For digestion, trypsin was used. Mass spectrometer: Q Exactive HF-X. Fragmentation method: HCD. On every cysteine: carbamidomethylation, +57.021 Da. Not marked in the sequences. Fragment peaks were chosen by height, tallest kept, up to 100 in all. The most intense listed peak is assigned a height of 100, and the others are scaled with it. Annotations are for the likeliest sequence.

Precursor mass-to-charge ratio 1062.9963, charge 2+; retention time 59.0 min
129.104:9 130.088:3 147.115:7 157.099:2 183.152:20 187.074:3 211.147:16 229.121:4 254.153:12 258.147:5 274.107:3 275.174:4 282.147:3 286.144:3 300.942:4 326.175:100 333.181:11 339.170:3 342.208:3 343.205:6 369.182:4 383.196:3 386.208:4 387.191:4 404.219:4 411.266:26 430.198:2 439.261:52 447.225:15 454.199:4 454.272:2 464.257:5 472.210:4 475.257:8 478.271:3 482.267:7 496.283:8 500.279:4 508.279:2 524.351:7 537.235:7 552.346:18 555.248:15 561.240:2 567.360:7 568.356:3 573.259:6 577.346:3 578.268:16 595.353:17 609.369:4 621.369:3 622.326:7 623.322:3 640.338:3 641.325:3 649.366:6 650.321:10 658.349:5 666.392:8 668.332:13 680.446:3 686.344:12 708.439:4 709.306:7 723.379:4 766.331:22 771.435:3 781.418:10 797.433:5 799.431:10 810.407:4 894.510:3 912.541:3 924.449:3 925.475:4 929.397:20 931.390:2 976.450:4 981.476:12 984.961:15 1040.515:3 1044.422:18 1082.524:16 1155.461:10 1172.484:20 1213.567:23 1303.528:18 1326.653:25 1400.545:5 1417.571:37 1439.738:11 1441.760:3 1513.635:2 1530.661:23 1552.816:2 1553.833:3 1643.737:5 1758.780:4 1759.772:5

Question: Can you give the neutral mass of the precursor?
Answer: Taking the proton mass 1.00728 off the m/z and then multiplying by 2 gives 2123.978 Da.

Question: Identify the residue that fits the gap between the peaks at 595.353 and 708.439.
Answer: Observed difference: 113.086. Matching residue: leucine or isoleucine (L/I). Residue mass: 113.084.

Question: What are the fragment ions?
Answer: {"internal PLD": 326.175, "internal PLDI": 439.261, "y12": 1417.571, "y13": 1530.661, "y7": 766.331, "y10": 1172.484, "y8": 929.397, "internal PLDII": 552.346, "y11": 1303.528, "y9": 1044.422, "b6": 595.353, "y5": 578.268, "y4": 447.225, "y17^2": 984.961, "b3": 254.153, "y3": 333.181, "y10-NH3": 1155.461, "a2": 129.104, "internal PLDIIN": 666.392, "b5": 482.267, "y1": 147.115, "a6": 567.360, "y6": 709.306, "y12-NH3": 1400.545, "y15 iso1": 1759.772, "b5-H2O": 464.257, "y2-H2O": 258.147, "y14": 1643.737, "y15": 1758.780, "y17-NH3^2": 976.450, "b7": 708.439, "y1-NH3": 130.088, "b6-H2O": 577.346, "internal LDI": 342.208, "a7": 680.446, "y4-NH3": 430.198, "b2": 157.099, "y13-NH3": 1513.635, "y5-NH3": 561.240, "a5": 454.272}

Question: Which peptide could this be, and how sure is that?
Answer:
* GVPLDIINMQDYGMMNGEK, 90%
Probable second peptide in the scan: EGIGDTLIIMTGNSTFAEQK (2+), giving b2 187.074, y2 275.174, y3 404.219, b5 472.210, y4 475.257, b6 573.259, y5 622.326, b7 686.344, y6 723.379, b8 799.431, y7 810.407, y8 924.449, y9 981.476, y10 1082.524, y11 1213.567, y12 1326.653, y13 1439.738, y14 1552.816